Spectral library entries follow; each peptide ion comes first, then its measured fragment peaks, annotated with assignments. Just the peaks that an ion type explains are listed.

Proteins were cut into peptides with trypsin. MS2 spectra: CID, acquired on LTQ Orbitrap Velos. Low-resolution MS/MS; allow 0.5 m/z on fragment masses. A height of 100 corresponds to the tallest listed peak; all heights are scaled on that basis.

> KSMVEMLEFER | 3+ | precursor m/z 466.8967
-----
1. 304.17; 13% (y(2))
2. 347.19; 26% (b(3) or y(5) 2+)
3. 410.26; 51% (b(7) 2+)
4. 412.81; 32% (y(6) 2+)
5. 446.29; 18% (b(4))
6. 451.23; 56% (y(3))
7. 575.32; 23% (b(5))
8. 580.32; 100% (y(4))
9. 693.47; 15% (y(5))
10. 706.34; 66% (b(6))
11. 819.51; 14% (b(7))
-----
Est. probability: 99%

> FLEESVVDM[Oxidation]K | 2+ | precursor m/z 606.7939
-----
1. 233.05; 26% (a(2))
2. 261.05; 23% (b(2))
3. 294.05; 17% (y(2))
4. 372.23; 4% (b(3)-H2O)
5. 390.18; 13% (b(3))
6. 409.12; 39% (y(3))
7. 410.22; 4% (y(3) M+1)
8. 476.78; 9% (y(8) 2+)
9. 508.24; 45% (y(4))
10. 509.24; 8% (y(4) M+1)
11. 519.24; 15% (b(4))
12. 533.37; 7% (y(9) 2+)
13. 588.32; 10% (b(5)-H2O)
14. 589.33; 11% (y(5)-H2O)
15. 597.59; 30% (prec-H2O 2+)
16. 687.26; 15% (b(6)-H2O)
17. 688.31; 4% (b(6)-H2O M+1)
18. 694.30; 35% (y(6))
19. 695.33; 7% (y(6) M+1)
20. 705.36; 17% (b(6))
21. 706.32; 5% (b(6) M+1)
22. 786.37; 10% (b(7)-H2O)
23. 787.46; 3% (b(7)-H2O M+1)
24. 804.37; 16% (b(7))
25. 823.37; 39% (y(7))
26. 824.34; 10% (y(7) M+1)
27. 919.42; 13% (b(8))
28. 920.43; 6% (b(8) M+1)
29. 934.41; 7% (y(8)-H2O)
30. 952.40; 100% (y(8))
31. 953.43; 33% (y(8) M+1)
32. 1065.46; 5% (y(9))
33. 1066.46; 4% (b(9))
-----
Est. probability: 99%

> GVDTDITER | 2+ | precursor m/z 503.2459
-----
1. 272.13; 4% (b(3))
2. 304.18; 3% (y(2))
3. 373.14; 4% (b(4))
4. 405.23; 8% (y(3))
5. 488.25; 6% (b(5))
6. 494.02; 100% (prec-H2O 2+)
7. 518.37; 12% (y(4))
8. 519.39; 1% (y(4) M+1)
9. 601.34; 6% (b(6))
10. 633.32; 9% (y(5))
11. 684.46; 3% (b(7)-H2O)
12. 702.43; 2% (b(7))
13. 734.42; 9% (y(6))
14. 849.47; 32% (y(7))
-----
Est. probability: 99%

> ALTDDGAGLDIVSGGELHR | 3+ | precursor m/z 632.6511
-----
1. 378.27; 3% (y(7) 2+)
2. 461.24; 10% (y(14) 3+)
3. 498.35; 3% (b(5)-H2O)
4. 512.92; 3% (b(11)-H2O 2+)
5. 565.44; 29% (y(17)-H2O 3+)
6. 571.43; 18% (b(12) 2+ or y(17) 3+)
7. 598.41; 13% (y(11) 2+)
8. 603.31; 9% (y(18)-H2O 3+ or y(18)-NH3 3+)
9. 611.33; 2% (y(5))
10. 662.48; 4% (y(13) 2+)
11. 668.36; 4% (y(6))
12. 691.05; 16% (y(14) 2+)
13. 748.55; 21% (y(15) 2+)
14. 755.37; 8% (y(7))
15. 756.50; 4% (y(7) M+1)
16. 806.08; 24% (y(16) 2+)
17. 854.47; 3% (y(8))
18. 855.55; 2% (y(8) M+1)
19. 856.62; 100% (y(17) 2+)
20. 861.70; 2% (b(18) 2+)
21. 911.43; 3% (b(10)-H2O)
22. 1024.45; 4% (b(11)-H2O)
23. 1025.51; 2% (b(11)-H2O M+1)
-----
Est. probability: 99%